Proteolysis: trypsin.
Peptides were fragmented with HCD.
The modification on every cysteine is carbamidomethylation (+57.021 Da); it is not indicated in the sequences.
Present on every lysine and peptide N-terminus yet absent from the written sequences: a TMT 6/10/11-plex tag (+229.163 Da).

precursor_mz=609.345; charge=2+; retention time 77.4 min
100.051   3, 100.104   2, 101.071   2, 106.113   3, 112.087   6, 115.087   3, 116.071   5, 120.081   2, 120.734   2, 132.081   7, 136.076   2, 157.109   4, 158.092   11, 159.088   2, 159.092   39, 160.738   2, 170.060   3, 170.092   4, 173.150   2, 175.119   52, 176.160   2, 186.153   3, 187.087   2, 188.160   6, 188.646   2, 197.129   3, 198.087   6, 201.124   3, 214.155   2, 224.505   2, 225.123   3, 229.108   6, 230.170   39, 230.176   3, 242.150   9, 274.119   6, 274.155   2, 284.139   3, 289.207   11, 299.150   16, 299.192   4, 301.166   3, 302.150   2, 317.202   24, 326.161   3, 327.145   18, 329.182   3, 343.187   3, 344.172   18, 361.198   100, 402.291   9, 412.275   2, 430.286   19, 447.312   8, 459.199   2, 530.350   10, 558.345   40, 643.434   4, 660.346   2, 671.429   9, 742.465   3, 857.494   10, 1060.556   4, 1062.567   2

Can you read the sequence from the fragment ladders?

The 2+ precursor at m/z 609.345 corresponds to a neutral mass of 1216.675 Da.

y series, C-terminal residue first, counted from water plus a proton (19.018):
y1 175.119: +156.101 = R
y2 361.198: +186.079 = W
y(n) 660.346: +299.148 = a gap that fits L/I + W (order open)
From the final y ion to the full peptide (MH+): 557.34 = residues left unassigned

b series | from N-terminus | start H+ (1.007):
b1 317.202: +316.195 = S with the terminal +229.16
b2 430.286: +113.084 = L/I
b3 558.345: +128.059 = Q
b4 671.429: +113.084 = L/I
b5 742.465: +71.036 = A
b6 857.494: +115.029 = D
Delta mass, final b ion to full peptide (MH+ minus water): 342.18 = a gap that fits R + W (order open)

The matched peptide is SLQLADWR, calculated mass 1216.677 Da. The steps do not tell L from I, so the letters chosen there are not shown by the ladders.

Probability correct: 0.99
Interpreted peaks: imm(Q) at 101.071 | imm(R-NH3) at 112.087 | y1-H2O at 157.109 | y1-NH3 at 158.092 | imm(W) at 159.092 | y1 at 175.119 | internal LQ-CO at 214.155 | cleaved tag at 230.170 | internal LQ at 242.150 | a1 at 289.207 | b1 at 317.202 | y2-H2O at 343.187 | y2-NH3 at 344.172 | y2 at 361.198 | a2 at 402.291 | b2-H2O at 412.275 | b2 at 430.286 | y3-NH3 at 459.199 | a3 at 530.350 | b3 at 558.345 | a4 at 643.434 | y5 at 660.346 | b4 at 671.429 | b5 at 742.465 | b6 at 857.494